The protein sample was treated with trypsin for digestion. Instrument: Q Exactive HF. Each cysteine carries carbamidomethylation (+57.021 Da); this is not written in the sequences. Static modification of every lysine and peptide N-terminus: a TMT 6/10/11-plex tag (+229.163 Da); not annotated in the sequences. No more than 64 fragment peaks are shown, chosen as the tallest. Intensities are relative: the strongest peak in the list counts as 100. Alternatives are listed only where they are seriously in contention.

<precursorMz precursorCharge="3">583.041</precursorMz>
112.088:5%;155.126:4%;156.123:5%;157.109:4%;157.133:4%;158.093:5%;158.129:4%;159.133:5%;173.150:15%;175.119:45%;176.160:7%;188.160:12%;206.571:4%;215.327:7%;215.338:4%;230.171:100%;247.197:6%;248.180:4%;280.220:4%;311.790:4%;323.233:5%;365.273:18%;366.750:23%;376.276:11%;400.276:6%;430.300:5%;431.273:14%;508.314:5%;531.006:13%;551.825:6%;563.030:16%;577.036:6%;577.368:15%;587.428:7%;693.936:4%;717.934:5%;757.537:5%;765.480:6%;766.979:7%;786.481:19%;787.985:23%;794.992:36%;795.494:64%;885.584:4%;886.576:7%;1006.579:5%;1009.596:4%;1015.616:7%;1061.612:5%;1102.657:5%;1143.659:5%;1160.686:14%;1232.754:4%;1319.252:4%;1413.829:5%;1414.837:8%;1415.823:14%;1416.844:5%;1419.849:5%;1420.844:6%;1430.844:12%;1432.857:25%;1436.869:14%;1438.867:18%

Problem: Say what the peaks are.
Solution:
175.119 → y1
323.233 → y3²⁺
366.750 → y4²⁺
431.273 → y5²⁺
1160.686 → y8
587.428 → b1
757.537 → b3
886.576 → b4
1015.616 → b5
508.314 → b5²⁺
1102.657 → b6
551.825 → b6²⁺
157.109 → y1-H2O
158.093 → y1-NH3
1143.659 → y8-NH3
577.036 → p-H2O³⁺
577.368 → p-NH3³⁺
112.088 → imm(R-NH3)
230.171 → intact tag

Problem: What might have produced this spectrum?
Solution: KGIEESLKR (confident, 99%)

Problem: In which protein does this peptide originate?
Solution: Hydroxyacyl-coenzyme A dehydrogenase, mitochondrial (Hadh, Q61425), residues 68 to 76.

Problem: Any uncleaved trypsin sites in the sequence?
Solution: Missed sites: 2, after K1 and K8.